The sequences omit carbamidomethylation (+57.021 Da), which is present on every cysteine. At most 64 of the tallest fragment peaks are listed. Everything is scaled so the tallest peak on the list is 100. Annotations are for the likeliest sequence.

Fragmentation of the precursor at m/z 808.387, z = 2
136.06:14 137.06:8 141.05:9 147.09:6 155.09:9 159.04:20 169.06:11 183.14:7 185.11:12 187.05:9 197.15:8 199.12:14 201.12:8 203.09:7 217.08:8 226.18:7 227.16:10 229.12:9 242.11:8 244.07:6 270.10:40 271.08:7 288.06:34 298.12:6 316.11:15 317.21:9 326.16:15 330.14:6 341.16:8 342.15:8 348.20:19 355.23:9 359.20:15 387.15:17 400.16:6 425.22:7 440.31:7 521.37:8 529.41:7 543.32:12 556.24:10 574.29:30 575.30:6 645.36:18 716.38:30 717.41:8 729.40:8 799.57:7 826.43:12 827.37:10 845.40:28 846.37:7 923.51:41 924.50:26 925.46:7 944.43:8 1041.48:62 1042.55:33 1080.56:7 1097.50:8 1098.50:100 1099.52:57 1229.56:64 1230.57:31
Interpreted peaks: 136.06 is immonium Y, 141.05 is b2-H2O, 159.04 is b2, 185.11 is y1, 270.10 is b3-H2O, 288.06 is b3, 330.14 is y2-H2O, 348.20 is y2, 359.20 is a4, 387.15 is b4, 521.37 is y9^2, 556.24 is y4-H2O, 574.29 is y4, 645.36 is y5, 716.38 is y6, 717.41 is y6 13C, 729.40 is y13^2, 799.57 is parent-H2O^2, 845.40 is y7, 846.37 is y7 13C, 944.43 is y8, 1041.48 is y9, 1080.56 is y10-H2O, 1098.50 is y10, 1099.52 is y10 13C, 1229.56 is y11, 1230.57 is y11 13C
Candidate sequences:
1. ASEVMGPVEAAPEYR(+10) (confidence 99%)
Modifications: a heavy SILAC label on R15
Chemical formula: C63[13C]6H108N14[15N]4O24S
Calculated mass: 1614.7587 Da
Explained intensity: 63%
Bond coverage: 12 of 14
Protein match: U4/U6 small nuclear ribonucleoprotein Prp31 (PRPF31, Q8WWY3)
Location: 77-91
Order taken from the database: A1-S2, P12-E13

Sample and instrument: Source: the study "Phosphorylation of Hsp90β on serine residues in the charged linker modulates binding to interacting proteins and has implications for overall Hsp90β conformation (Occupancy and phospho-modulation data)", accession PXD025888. The biological source of the sample is Homo sapiens. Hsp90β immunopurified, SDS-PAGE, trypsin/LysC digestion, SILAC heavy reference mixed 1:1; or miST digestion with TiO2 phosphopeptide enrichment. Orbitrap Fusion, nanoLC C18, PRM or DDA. Mass spectrometer used: Orbitrap Fusion. MS2 resolution: low (0.5 m/z tolerance).